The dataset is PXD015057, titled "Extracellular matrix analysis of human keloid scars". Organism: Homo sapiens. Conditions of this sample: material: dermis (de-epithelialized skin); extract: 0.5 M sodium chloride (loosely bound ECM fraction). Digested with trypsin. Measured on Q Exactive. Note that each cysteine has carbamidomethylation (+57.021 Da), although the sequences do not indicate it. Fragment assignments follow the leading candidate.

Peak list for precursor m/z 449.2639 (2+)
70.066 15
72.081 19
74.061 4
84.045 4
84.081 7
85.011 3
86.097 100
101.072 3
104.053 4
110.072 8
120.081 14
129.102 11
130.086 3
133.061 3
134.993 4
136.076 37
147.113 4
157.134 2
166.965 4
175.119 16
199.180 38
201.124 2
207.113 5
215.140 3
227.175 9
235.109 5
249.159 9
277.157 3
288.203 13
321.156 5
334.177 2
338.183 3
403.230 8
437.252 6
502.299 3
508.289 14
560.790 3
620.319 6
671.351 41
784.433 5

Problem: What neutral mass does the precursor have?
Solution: Take the m/z, subtract 1.00728, multiply what remains by 2, and you get 896.513 Da.

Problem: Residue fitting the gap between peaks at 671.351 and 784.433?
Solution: The interval measures 113.082 and matches leucine or isoleucine (L/I), residue mass 113.084.

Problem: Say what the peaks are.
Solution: 175.119 (y1 +R), 338.183 (y2 +Y), 437.252 (y3 +V), 508.289 (y4 +A), 671.351 (y5 +Y), 784.433 (y6 +L), 227.175 (b2 +LL), 321.156 (y2-NH3), 199.180 (a2), 207.113 (int YA-CO), 235.109 (int YA), 249.159 (int LY-CO), 277.157 (int LY), 334.177 (int YAV), 72.081 (V immonium), 86.097 (L/I immonium), 136.076 (Y immonium)

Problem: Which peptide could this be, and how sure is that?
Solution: LLYAVYR - 99%

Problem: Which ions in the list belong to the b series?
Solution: b2.

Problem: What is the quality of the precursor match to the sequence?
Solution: With a calculated m/z of 449.2633, the error comes to +1.4 ppm.

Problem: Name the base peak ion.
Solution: Identity of m/z 86.097: L/I immonium - the immonium ion of leucine or isoleucine.